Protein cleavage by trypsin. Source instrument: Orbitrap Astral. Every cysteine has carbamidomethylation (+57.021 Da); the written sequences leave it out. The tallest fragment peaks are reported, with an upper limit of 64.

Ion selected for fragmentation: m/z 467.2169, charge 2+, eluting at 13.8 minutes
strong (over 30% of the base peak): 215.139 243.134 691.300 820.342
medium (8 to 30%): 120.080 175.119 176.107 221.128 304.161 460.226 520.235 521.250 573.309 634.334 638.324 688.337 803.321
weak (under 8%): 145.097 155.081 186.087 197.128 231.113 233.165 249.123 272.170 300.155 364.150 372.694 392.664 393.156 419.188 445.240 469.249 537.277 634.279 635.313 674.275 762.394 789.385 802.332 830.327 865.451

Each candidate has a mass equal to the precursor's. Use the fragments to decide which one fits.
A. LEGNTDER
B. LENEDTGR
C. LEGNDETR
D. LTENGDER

Final answer: A, LEGNTDER.

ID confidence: almost certain, 99%
Fragment annotation:
  175.12 y1
  215.14 a2
  243.13 b2
  300.16 b3
  304.16 y2
  419.19 y3
  520.24 y4
  634.28 y5
  674.28 y6-NH3
  691.30 y6
  802.33 y7-H2O
  803.32 y7-NH3
  820.34 y7